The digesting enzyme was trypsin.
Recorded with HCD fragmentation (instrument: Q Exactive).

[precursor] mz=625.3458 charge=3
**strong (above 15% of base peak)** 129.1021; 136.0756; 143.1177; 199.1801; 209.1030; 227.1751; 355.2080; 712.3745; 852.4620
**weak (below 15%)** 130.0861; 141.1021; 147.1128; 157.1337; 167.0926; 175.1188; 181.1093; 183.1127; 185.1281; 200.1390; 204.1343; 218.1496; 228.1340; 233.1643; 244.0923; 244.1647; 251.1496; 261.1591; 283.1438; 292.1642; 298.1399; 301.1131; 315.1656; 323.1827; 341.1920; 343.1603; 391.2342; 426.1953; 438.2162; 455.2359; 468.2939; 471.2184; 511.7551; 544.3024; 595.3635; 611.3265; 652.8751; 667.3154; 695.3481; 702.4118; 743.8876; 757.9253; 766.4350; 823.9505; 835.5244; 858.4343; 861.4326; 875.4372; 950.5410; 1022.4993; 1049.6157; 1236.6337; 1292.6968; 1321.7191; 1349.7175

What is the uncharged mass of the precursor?
1873.016 Da. Working: subtract the proton mass 1.00728 from the m/z, then multiply by 3.

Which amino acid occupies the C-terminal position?
Lysine, K.

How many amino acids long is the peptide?
17 residues.

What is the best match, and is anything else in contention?
(+57.02)-LGDQVDGQRPLAVIHAK (prob. 85%)

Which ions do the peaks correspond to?
y_1-H2O	129.1021
y_1-NH3	130.0861
a_1	143.1177
y_1	147.1128
internal-LA-CO	157.1337
internal-HA-CO	181.1093
internal-LA	185.1281
a_2	200.1390
internal-HA	209.1030
y_2	218.1496
b_2	228.1340
internal-DQ	244.0923
internal-IH	251.1496
internal-GDQ	301.1131
a_3	315.1656
b_3	343.1603
y_3	355.2080
y_4	468.2939
b_4	471.2184
y_11++	595.3635
y_12++	652.8751
y_13++	702.4118
y_14-NH3++	757.9253
y_14++	766.4350
y_15++	823.9505
y_16++	852.4620
b_11	1236.6337

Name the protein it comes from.
Thymidine phosphorylase (deoA, Q8XB35), residues 389 to 405.

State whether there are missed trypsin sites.
Count: 0.